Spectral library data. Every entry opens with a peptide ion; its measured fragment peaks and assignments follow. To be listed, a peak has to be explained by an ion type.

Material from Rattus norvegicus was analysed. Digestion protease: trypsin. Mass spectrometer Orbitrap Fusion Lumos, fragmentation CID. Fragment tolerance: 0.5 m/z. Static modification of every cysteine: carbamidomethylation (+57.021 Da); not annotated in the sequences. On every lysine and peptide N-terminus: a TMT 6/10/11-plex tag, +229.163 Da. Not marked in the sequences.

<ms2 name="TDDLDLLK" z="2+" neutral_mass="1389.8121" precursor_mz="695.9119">
<MZ>376.23 446.25 489.34 561.25 602.49 686.85 717.41 789.34 830.48 945.59 1015.49</MZ>
<i>33 35 25 60 79 93 42 100 56 28 21</i>
<assignment>"y1" "b2" "y2" "b3" "y3" "parent-H2O(2+)" "y4" "b5" "y5" "y6" "b7"</assignment>
</ms2>
Confidence in the match: 0.99